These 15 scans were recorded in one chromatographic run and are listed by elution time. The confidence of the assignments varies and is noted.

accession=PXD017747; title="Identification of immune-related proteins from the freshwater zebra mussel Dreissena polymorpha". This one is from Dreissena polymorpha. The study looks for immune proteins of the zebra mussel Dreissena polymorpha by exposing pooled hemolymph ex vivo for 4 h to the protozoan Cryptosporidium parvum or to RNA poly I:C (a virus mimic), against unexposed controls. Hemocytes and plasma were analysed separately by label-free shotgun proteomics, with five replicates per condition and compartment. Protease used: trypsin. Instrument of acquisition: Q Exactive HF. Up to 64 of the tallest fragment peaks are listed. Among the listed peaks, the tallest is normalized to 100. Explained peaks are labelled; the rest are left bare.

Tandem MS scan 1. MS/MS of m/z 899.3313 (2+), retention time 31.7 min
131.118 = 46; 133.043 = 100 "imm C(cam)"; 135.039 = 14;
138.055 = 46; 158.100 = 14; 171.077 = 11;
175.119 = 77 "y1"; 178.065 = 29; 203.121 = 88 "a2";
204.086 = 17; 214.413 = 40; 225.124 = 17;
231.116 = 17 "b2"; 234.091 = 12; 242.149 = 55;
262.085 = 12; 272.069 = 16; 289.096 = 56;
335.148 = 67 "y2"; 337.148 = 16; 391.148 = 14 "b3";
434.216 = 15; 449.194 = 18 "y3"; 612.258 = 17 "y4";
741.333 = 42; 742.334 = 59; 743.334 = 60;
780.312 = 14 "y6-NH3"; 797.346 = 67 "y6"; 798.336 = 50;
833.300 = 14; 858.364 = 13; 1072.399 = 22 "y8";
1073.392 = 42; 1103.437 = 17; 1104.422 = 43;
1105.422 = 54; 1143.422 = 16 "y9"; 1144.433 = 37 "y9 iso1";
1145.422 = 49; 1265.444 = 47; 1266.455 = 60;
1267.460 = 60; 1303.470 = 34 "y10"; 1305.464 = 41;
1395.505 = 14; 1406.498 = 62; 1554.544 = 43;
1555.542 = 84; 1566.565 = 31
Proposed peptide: MVC(cam)TC(cam)AC(cam)DGQYNC(cam)R at M+3 (very high)

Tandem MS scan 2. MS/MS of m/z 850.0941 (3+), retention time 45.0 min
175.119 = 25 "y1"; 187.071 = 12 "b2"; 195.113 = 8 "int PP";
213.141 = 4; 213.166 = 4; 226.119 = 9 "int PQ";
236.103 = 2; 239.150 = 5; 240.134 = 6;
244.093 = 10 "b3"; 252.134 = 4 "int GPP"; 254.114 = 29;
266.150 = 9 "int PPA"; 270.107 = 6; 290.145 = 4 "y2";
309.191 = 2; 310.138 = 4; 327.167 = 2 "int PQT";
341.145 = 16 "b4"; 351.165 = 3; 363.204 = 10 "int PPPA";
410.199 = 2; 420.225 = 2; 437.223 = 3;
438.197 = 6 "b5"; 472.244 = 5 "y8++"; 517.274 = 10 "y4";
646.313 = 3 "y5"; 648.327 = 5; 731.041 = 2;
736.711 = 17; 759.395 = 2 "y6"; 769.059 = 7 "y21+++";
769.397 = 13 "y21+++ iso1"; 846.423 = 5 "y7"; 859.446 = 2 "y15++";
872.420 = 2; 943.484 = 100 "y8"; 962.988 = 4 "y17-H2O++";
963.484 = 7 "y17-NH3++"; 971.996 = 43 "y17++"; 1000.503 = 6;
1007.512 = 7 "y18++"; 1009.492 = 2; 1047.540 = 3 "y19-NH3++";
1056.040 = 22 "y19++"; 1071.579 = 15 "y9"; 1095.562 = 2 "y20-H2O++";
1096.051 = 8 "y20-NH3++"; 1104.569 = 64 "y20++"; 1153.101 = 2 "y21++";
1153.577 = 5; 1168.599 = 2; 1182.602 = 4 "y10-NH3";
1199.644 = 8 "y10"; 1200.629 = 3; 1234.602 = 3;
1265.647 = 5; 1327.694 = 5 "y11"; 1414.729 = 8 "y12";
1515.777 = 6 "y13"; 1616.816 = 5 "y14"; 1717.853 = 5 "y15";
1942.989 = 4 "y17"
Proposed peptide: DAGPPPAPQTTTSQQKPSLENIDR (moderate)

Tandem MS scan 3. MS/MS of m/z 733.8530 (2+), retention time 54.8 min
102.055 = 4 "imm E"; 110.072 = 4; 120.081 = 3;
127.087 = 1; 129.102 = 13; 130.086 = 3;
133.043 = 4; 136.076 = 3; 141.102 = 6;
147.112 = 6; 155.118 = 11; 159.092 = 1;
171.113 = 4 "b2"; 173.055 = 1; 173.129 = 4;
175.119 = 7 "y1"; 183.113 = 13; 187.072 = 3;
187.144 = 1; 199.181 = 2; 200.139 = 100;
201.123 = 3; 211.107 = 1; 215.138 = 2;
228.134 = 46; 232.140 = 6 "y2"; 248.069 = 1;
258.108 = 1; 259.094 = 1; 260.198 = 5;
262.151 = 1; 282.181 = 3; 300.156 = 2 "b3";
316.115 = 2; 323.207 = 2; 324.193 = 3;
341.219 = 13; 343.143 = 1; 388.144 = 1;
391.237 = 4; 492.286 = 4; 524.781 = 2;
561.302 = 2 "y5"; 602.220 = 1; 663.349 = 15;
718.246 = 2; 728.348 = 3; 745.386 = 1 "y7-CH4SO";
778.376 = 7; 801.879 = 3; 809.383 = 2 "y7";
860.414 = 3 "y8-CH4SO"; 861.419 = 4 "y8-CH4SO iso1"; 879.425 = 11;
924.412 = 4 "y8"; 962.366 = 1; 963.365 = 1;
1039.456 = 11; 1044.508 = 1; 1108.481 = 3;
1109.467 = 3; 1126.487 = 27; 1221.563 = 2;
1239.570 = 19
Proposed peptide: LGEELDTM(ox)TLDGR at M+1 (low)

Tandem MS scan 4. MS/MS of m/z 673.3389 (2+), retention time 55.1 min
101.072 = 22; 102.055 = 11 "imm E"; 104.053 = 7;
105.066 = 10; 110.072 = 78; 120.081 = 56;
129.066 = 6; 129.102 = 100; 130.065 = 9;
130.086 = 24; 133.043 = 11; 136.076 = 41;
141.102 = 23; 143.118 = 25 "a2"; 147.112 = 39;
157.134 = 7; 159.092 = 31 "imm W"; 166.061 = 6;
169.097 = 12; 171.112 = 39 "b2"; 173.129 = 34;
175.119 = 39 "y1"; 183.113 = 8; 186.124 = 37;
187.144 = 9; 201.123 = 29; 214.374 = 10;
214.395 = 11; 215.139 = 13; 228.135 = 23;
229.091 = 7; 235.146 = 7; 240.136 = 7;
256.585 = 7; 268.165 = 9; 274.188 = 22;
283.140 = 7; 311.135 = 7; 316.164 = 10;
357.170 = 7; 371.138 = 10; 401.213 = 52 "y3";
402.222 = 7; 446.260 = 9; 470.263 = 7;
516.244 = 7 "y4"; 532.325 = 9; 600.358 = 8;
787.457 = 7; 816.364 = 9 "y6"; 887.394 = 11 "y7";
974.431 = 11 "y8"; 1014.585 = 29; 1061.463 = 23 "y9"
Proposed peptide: VALSSANWDPER at M+1 (high)

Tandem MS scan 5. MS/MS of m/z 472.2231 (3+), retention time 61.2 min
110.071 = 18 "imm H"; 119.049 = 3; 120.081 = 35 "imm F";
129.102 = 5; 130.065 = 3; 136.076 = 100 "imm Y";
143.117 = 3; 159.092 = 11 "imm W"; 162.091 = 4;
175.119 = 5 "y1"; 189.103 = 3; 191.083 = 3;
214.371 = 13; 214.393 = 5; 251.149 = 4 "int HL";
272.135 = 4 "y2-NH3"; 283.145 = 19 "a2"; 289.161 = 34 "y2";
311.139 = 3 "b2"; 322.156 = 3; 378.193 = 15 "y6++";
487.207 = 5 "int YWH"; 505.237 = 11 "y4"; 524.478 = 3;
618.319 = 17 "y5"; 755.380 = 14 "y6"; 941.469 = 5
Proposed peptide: YFYWHLTN(deam)NR (very high)

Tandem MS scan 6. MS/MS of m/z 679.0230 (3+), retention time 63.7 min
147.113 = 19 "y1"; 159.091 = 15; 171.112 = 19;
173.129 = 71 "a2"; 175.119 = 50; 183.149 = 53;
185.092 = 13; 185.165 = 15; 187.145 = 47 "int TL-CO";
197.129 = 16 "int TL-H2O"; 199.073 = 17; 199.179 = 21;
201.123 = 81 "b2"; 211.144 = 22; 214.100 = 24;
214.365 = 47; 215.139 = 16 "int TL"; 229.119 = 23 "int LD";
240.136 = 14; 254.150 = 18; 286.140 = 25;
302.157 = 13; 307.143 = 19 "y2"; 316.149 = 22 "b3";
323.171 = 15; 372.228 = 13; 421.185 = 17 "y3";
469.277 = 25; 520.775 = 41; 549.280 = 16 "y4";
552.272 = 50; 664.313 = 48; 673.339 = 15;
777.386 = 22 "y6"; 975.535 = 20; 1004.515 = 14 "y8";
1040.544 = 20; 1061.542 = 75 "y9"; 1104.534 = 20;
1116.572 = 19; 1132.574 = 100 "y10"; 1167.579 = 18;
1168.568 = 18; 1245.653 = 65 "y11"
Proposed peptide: ISDTTGTLLAGNLLDKNC(cam)K at M+1 (very high)

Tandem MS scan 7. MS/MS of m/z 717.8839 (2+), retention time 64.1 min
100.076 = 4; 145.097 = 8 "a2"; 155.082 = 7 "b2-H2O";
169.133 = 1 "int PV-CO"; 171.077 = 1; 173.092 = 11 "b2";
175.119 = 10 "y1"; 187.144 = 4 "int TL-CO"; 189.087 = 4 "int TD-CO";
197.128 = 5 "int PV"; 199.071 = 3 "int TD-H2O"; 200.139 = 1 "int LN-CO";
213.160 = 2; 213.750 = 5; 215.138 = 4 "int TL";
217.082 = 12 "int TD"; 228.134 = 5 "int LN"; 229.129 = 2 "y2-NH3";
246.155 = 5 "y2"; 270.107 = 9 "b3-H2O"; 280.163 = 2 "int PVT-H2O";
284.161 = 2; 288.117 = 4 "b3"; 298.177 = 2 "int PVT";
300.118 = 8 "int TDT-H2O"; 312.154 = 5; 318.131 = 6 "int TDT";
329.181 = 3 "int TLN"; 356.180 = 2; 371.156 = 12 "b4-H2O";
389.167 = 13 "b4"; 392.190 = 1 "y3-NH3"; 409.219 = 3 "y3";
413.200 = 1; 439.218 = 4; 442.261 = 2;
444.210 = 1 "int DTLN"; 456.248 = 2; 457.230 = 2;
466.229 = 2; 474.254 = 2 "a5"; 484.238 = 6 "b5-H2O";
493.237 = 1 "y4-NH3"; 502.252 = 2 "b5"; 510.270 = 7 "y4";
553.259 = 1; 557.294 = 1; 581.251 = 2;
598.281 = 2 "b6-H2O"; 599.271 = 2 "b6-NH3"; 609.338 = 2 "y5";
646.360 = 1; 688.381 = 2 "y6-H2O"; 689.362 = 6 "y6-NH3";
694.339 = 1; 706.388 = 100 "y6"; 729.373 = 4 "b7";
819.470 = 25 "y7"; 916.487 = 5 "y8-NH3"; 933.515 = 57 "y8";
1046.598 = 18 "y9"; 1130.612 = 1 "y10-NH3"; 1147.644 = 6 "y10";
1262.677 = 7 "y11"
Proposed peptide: ATDTLNLPVTYAR (moderate)

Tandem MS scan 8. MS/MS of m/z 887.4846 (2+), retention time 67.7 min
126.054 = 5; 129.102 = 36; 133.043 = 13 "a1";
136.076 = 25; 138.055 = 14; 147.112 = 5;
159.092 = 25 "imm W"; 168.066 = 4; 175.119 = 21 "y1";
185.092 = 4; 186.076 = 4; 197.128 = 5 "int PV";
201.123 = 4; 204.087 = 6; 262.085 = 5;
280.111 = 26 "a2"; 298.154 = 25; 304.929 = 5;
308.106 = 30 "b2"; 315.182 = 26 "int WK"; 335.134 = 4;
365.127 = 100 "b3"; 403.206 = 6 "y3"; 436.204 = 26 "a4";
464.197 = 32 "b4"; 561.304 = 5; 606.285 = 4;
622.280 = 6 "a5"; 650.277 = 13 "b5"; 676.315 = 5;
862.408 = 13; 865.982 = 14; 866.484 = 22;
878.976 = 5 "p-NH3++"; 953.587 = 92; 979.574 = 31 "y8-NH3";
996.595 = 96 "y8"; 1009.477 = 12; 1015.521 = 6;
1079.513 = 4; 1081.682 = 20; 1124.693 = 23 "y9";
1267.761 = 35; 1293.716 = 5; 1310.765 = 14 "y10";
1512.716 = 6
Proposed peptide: C(cam)FGVWKPVLLK(carb)NNR (moderate) or C(cam)FGVWK(carb)PVLLKNNR (very low)
The peaks do not settle the modification site.

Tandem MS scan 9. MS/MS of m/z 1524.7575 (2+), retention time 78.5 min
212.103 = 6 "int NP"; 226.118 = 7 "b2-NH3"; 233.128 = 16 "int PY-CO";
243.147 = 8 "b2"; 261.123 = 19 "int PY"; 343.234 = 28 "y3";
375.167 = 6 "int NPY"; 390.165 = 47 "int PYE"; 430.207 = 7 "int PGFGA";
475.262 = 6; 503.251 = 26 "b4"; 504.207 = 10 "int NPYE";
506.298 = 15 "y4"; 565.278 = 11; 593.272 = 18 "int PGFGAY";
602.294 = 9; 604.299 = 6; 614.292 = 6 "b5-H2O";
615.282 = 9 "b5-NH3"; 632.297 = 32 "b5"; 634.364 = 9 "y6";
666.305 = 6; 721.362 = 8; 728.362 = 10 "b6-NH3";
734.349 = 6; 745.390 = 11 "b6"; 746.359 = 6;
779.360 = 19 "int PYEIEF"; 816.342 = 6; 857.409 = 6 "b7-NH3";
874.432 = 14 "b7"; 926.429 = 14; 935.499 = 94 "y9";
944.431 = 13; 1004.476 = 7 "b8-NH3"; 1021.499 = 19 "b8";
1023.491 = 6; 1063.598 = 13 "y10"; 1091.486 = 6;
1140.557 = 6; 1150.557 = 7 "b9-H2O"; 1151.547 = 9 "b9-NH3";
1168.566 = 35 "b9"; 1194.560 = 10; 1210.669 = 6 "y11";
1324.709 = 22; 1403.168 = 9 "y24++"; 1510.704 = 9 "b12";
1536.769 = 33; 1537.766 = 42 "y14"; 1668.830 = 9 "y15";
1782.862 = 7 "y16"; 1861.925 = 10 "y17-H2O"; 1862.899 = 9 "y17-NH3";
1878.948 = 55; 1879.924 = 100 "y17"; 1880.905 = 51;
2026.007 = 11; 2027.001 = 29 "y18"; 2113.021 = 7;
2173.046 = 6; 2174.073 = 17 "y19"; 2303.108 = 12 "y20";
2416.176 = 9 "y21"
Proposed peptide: KNPYEIEFFPNMPDN(deam)FKPGFGAYPVK at M+1 (high)

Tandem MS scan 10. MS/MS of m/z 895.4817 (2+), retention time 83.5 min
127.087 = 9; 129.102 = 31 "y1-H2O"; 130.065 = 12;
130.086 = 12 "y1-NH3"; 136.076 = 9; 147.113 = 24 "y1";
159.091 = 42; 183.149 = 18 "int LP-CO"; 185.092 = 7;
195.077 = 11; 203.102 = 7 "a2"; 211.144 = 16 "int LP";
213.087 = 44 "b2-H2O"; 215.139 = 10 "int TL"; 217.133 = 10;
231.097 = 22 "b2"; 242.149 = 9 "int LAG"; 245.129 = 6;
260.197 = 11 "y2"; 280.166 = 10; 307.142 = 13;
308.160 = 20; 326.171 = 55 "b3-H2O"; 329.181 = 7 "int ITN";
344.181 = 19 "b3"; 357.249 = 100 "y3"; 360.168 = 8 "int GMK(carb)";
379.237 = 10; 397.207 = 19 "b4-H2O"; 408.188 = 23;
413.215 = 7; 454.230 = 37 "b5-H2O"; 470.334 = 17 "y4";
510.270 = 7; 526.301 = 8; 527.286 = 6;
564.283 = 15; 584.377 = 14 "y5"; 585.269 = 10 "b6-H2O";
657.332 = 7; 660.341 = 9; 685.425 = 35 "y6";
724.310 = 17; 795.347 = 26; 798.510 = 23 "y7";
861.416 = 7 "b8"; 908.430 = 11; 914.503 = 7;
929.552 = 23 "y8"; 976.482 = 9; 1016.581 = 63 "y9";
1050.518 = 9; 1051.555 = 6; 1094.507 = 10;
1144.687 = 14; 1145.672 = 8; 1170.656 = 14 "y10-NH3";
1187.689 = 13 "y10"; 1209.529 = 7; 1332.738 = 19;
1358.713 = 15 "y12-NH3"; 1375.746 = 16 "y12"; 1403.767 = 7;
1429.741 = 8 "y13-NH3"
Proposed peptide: ETLAGMK(carb)SMITNLPLK (high)

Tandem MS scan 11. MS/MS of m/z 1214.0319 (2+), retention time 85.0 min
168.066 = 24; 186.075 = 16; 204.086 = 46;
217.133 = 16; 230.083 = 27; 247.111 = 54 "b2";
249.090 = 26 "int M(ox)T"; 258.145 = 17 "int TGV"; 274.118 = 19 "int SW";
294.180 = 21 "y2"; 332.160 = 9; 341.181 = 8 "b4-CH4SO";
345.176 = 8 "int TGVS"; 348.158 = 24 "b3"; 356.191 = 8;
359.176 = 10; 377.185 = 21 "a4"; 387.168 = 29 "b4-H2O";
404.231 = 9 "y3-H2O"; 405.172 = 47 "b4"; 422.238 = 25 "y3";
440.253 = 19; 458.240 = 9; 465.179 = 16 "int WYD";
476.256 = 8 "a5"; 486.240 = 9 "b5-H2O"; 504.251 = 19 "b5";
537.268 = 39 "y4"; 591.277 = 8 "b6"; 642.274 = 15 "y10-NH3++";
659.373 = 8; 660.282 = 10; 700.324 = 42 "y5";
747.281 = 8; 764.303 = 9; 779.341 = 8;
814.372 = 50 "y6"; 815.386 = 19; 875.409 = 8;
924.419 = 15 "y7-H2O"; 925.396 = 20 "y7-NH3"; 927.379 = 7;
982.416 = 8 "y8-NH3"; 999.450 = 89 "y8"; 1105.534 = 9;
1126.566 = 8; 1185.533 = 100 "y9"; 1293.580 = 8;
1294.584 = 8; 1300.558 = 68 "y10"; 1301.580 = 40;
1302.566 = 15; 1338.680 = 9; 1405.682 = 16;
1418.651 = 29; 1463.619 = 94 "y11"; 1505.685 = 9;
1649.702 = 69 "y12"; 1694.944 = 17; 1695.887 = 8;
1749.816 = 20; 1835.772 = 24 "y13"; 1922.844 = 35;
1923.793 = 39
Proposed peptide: VM(ox)TGVSWWYDWGQNYDQFK at M+1 (very high)

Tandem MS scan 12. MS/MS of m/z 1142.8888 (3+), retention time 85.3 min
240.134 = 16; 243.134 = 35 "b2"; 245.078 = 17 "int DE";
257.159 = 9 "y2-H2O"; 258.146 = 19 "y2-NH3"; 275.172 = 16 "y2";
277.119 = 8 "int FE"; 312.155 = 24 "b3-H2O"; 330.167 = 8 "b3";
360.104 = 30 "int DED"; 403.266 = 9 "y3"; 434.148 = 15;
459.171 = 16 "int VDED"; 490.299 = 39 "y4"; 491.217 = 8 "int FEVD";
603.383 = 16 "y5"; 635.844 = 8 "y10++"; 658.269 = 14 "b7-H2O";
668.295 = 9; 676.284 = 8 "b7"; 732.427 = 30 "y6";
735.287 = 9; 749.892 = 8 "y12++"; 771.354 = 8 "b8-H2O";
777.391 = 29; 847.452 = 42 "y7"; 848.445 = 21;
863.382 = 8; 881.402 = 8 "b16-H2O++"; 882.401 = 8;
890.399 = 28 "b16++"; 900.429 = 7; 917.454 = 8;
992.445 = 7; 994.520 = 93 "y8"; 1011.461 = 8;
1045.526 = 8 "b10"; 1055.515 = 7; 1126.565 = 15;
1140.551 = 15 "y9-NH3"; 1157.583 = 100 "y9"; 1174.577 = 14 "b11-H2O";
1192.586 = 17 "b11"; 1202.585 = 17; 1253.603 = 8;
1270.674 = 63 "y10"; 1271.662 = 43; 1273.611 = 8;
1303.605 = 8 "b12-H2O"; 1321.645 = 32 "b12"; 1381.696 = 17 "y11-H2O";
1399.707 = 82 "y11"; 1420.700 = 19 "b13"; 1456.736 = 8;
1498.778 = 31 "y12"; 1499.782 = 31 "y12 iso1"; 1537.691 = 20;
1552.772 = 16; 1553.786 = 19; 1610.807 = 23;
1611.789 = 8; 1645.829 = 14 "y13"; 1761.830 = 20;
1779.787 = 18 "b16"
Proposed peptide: ELSSSGDIQKFEVDEDFVELYFDELSKQK at M+2 (very high)

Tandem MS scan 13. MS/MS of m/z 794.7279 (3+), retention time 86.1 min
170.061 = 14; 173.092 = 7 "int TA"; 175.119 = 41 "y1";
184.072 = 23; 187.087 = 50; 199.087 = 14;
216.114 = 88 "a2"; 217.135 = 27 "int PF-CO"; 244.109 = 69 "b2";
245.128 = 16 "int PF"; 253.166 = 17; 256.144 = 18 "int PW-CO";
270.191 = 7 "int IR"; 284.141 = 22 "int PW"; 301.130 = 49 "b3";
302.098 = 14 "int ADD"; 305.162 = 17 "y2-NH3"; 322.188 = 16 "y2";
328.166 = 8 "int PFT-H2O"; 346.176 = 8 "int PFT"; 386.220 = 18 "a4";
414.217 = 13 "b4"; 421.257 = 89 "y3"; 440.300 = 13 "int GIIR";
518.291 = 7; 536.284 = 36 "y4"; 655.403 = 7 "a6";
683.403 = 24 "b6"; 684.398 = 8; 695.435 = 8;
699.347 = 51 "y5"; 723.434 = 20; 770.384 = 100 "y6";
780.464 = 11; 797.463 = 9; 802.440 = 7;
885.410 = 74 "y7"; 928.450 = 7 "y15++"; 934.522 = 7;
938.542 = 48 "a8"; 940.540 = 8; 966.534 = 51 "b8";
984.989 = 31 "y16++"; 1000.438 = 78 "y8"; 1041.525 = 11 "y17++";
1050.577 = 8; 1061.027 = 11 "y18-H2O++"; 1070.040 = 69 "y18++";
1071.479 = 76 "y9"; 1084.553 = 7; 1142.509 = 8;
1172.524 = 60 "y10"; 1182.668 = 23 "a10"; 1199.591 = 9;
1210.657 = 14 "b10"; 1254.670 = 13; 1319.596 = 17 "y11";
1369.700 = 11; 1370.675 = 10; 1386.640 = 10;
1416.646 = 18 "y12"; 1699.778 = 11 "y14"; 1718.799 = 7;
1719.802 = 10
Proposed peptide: GWGIIRPWPFTADDAYDVFR (moderate)

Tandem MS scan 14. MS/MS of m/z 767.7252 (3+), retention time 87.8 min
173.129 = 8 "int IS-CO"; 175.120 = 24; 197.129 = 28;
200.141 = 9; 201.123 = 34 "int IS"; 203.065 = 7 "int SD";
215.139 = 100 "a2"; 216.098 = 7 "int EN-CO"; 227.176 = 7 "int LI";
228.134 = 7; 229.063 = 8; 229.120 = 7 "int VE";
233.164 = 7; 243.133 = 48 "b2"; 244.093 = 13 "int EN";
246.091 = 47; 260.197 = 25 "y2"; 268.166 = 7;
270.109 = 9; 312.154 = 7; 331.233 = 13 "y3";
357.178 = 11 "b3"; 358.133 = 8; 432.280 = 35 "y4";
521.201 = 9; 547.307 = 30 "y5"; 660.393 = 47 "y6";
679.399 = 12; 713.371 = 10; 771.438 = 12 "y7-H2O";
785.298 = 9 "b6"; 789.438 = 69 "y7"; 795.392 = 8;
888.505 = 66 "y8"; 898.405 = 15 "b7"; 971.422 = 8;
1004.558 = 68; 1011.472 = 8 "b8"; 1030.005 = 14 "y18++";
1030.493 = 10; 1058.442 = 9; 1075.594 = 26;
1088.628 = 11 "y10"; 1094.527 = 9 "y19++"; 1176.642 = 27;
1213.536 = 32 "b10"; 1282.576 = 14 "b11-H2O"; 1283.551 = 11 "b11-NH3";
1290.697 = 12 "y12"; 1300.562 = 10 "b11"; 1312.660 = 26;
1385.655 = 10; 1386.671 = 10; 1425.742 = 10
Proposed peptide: LENENYLISDSLVELDTALK, carrying a sodium ion in place of a proton (+21.982 Da) at an undetermined site (high)

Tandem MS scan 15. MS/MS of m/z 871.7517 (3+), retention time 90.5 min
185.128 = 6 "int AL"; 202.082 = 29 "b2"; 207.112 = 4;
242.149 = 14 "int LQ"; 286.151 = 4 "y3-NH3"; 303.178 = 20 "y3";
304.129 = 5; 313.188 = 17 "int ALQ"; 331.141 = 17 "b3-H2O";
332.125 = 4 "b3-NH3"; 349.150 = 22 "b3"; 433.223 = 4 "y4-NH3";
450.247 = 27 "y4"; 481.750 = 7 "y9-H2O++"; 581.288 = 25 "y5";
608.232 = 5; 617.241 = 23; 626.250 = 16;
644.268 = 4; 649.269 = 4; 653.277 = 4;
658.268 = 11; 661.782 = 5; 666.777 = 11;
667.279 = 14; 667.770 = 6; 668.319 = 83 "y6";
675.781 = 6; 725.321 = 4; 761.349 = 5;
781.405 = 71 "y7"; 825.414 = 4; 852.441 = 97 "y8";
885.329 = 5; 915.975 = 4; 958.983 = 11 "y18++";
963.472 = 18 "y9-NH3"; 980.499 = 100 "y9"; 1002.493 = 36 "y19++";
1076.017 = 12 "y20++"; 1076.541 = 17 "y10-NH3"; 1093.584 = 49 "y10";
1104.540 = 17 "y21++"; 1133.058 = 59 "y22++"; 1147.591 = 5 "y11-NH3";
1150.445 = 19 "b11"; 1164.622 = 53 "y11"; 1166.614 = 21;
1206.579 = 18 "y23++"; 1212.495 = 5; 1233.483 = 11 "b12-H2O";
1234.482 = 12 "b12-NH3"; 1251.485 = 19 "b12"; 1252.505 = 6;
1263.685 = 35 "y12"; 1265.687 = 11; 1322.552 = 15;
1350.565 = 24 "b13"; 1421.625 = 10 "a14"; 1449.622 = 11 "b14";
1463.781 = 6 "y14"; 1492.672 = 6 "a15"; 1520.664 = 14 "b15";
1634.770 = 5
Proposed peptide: NSFGGFSSTQDTVVALQALSMFGAR with a sodium ion in place of a proton (+21.982 Da); the site is not settled (high)